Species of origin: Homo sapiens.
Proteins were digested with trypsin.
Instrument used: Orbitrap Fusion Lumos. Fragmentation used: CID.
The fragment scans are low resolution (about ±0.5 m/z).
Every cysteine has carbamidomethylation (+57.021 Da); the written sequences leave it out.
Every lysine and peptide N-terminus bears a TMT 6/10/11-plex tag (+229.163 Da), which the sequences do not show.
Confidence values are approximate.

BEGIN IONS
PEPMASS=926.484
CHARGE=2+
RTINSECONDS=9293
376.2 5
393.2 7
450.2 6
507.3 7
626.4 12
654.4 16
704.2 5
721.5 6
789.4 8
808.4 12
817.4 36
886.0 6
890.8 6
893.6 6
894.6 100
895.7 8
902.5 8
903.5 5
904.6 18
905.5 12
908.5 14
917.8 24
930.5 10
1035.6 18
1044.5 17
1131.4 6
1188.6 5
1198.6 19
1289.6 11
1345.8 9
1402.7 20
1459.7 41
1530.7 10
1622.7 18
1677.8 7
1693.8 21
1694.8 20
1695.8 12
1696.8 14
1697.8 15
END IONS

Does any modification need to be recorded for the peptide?
None.

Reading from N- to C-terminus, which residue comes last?
That is arginine (R).

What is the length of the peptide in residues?
Residues: 14.

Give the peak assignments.
721.5 y6, 808.4 y7 +S, 1035.6 y9 +IN, 1198.6 y10 +Y, 1345.8 y11 +F, 1459.7 y13 +GG, 393.2 b1 +Y, 507.3 b3 +GG, 654.4 b4 +F, 817.4 b5 +Y, 930.5 b6 +I, 1044.5 b7 +N, 1188.6 b9 +SG, 1289.6 b10 +T, 1530.7 b12 +LQ, 1677.8 b13 +F, 704.2 y6-17, 626.4 a4, 789.4 a5, 902.5 a6, 1402.7 y12 or b11, 917.8 p-18^2+

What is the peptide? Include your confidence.
YGGFYINSGTLQFR
Confidence in the match: 99%

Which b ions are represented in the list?
b1, b3, b4, b5, b6, b7, b9, b10, b12 and b13.